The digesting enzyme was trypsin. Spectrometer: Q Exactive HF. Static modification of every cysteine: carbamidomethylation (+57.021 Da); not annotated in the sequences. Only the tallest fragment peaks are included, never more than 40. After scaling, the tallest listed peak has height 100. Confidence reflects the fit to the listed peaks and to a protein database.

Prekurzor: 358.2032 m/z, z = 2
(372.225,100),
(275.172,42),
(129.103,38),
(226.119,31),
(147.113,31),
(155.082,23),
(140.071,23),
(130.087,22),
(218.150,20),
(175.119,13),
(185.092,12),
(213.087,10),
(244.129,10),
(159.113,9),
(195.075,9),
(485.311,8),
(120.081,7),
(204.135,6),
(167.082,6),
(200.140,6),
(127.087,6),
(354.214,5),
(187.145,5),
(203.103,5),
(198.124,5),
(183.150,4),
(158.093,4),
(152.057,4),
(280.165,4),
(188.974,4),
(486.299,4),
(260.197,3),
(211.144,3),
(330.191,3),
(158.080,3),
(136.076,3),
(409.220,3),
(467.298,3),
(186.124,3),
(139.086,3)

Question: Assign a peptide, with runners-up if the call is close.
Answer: ETLPGAK [99%]

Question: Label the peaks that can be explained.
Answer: 147.11 = y1 | 218.15 = y2 | 275.17 = y3 | 372.23 = y4 | 485.31 = y5 | 129.10 = y1-H2O | 130.09 = y1-NH3 | 200.14 = y2-H2O | 354.21 = y4-H2O | 213.09 = b2-H2O | 203.10 = a2 | 127.09 = int(PG-CO) | 155.08 = int(PG) | 183.15 = int(LP-CO) | 211.14 = int(LP) | 226.12 = int(PGA)